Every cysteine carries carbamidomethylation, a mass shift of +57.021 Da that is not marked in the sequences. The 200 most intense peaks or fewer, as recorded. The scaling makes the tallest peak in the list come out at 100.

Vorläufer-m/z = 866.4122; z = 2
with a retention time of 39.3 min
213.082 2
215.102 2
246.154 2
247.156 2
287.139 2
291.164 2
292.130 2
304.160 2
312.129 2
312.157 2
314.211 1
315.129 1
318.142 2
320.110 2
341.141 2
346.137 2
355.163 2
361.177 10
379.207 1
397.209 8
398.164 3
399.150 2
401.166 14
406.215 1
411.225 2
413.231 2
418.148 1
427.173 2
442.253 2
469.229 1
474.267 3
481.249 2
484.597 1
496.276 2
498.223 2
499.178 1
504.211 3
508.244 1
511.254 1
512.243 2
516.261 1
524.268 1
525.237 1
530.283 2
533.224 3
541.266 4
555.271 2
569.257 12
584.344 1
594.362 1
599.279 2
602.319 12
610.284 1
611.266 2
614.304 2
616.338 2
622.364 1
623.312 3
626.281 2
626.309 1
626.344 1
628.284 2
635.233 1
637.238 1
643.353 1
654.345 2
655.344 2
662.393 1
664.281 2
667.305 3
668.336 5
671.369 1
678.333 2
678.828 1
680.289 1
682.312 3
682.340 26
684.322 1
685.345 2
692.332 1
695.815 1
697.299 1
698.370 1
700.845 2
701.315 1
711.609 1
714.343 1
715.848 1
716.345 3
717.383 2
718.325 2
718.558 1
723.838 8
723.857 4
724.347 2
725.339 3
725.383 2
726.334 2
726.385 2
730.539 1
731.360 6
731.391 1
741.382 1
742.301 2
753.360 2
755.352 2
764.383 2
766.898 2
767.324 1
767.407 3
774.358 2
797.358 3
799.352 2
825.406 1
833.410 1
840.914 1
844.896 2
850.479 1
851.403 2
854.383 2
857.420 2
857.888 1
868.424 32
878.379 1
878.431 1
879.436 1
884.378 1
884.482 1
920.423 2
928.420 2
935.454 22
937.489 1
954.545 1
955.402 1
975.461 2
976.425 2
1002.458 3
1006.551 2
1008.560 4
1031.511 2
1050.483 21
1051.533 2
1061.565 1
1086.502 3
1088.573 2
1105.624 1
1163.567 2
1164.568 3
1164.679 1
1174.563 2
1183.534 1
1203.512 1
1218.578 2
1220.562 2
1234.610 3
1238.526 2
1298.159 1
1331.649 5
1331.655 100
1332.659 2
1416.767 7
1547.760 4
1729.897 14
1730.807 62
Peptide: GEVDPALDGFEQIDAR
How sure: almost certain
Alternative assignments: nothing close
Molecular formula: C74H114N20O28 | Theoretical neutral mass: 1730.8111 Da | Backbone bonds with an ion: 12 of 15 | Protein: Methyltransferase (CCNA_00227, A0A0H3C429) | Position in protein: 159-174 | Protein's organism: Caulobacter vibrioides | Observed mass: 1730.810 Da | Order taken from the database: G1-V3, A15-R16
Assigned peaks: 246.15 -> y2, 361.18 -> y3, 474.27 -> y4, 602.32 -> y5, 731.36 -> y6, 878.43 -> y7, 935.45 -> y8, 1050.48 -> y9, 1163.57 -> y10, 1234.61 -> y11, 1331.66 -> y12, 723.84 -> y13²⁺, 401.17 -> b4, 498.22 -> b5, 569.26 -> b6, 682.34 -> b7, 797.36 -> b8, 854.38 -> b9, 714.34 -> y6-NH3, 764.38 -> y14-H2O²⁺, 654.35 -> a7, 857.42 -> parent-H2O²⁺, 857.89 -> parent-NH3²⁺, 215.10 -> internal-VD, 312.16 -> internal-VDP, 397.21 -> internal-DPAL, 1164.57 -> y10 M+1, 1332.66 -> y12 M+1

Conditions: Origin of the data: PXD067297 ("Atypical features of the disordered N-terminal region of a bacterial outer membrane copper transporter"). Organism(s): Caulobacter vibrioides NA1000. Sample details: strain: NA1000; medium: PYE. Proteins were subjected to digestion with trypsin. Measurements were performed with timsTOF Pro as the instrument.